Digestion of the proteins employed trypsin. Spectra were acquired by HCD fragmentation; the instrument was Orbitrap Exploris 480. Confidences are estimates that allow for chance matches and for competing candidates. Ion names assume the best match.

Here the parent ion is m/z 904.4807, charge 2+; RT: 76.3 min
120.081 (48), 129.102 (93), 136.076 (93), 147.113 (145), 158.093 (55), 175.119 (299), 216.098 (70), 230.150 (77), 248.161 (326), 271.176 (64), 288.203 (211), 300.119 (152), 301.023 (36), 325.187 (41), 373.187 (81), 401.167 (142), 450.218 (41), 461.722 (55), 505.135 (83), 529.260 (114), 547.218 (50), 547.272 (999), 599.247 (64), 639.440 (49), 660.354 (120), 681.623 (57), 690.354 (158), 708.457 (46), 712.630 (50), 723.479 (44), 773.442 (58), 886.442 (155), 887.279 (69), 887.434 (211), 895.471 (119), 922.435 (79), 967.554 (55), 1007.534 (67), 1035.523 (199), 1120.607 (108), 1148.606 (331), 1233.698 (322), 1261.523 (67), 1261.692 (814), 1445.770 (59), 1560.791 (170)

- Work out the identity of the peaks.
  147.113: y1
248.161: y2
450.218: y4
547.272: y5
660.354: y6
773.442: y7
922.435: b9
461.722: b9²⁺
1035.523: b10
1148.606: b11
1261.692: b12
1445.770: b14
1560.791: b15
129.102: y1-H2O
230.150: y2-H2O
529.260: y5-H2O
1120.607: a11
1233.698: a12
895.471: precursor-H2O²⁺
216.098: internal-NT
300.119: internal-PSD
401.167: internal-PSDT
120.081: imm(F)

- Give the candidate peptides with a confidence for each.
  RTFNTSTGGLLLPSDTK
Chance of being right: 0.99

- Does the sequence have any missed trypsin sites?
  The enzyme failed to cut after R1, giving a count of 1.

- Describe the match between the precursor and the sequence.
  The theoretical value, m/z 904.4811, yields a relative error of -0.4 ppm.

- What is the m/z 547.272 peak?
  The ion y5 gives the peak at m/z 547.272; it corresponds to the last 5 residues (PSDTK), charge 1+.

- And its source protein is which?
  X-ray repair cross-complementing protein 6 (XRCC6, P12956), residues 301 to 317.